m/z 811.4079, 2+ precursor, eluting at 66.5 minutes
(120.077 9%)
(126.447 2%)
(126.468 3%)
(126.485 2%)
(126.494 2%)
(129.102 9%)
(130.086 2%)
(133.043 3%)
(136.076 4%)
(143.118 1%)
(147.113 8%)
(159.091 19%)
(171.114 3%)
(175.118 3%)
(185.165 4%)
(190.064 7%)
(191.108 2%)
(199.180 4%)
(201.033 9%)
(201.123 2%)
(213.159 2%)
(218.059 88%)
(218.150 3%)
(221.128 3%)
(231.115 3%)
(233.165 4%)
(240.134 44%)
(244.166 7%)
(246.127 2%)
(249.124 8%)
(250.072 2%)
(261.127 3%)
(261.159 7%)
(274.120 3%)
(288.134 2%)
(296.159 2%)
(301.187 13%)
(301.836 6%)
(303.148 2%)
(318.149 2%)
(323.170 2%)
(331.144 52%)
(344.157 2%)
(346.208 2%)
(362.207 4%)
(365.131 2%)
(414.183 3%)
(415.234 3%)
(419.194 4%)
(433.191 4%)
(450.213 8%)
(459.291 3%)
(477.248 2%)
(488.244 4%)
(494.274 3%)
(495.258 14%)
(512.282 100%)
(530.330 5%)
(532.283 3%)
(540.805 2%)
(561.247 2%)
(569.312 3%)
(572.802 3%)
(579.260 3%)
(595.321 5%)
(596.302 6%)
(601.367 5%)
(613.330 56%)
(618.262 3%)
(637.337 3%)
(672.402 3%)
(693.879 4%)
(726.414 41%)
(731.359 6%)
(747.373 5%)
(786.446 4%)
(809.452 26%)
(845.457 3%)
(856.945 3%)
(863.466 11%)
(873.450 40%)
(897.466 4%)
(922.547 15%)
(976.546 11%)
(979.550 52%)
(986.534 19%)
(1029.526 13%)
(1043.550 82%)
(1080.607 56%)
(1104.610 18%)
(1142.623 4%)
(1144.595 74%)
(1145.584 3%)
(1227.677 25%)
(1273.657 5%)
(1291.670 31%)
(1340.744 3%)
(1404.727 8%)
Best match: GC(cam)LFTGLM(ox)ITPNGPK (confidence 0.99)
Modified residues: carbamidomethylation on C2 and oxidation on M8; Mass error: +0.5 ppm; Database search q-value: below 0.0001; From protein: Phosphoribosylglycinamide synthetase C-domain domain-containing protein (SMACR_02248, A0A8S8ZEJ9); Protein positions: 10-24; Observed mass: 1620.801 Da; Order not shown by the fragments: G1-C2
Annotation: y1 (147.113), y2 (244.166), y3 (301.187), y4 (415.234), y5 (512.282), y6 (613.330), y7 (726.414), y8 (873.450), y9 (986.534), y10 (1043.550), y11 (1144.595), y11^2 (572.802), y12 (1291.670), b2 (218.059), b3 (331.144), b5 (579.260), y1-H2O (129.102), y1-NH3 (130.086), y5-NH3 (495.258), y6-H2O (595.321), y6-NH3 (596.302), y8-CH4SO (809.452), y10-CH4SO (979.550), y11-CH4SO (1080.607), y11-CH4SO^2 (540.805), y12-CH4SO (1227.677), y12-H2O (1273.657), y12-H2O^2 (637.337), y13-H2O^2 (693.879), b5-H2O (561.247), b7-H2O (731.359), a2 (190.064), a3 (303.148), int. GL-CO (143.118), int. GL (171.114), int. FT-CO (221.128), int. FT-H2O (231.115), int. LF-CO (233.165), int. C(cam)L-CO (246.127), int. FT (249.124), int. LM(ox) (261.127), int. LF (261.159), int. C(cam)L (274.120), int. GLM(ox) (318.149), int. LFT (362.207), int. TGLM(ox) (419.194), imm C(cam) (133.043)
Probable co-eluting peptide: VLNGHLTQLQWIDQNAAALQAK (3+), giving b2 (213.159), y2 (218.150), y3 (346.208), y4 (459.291), y5 (530.330), y6 (601.367), y7 (672.402), y8 (786.446), y10 (1029.526), b10 (1104.610), y11 (1142.623)

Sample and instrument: Sample source (organism): Sordaria macrospora. Digestion protease: trypsin.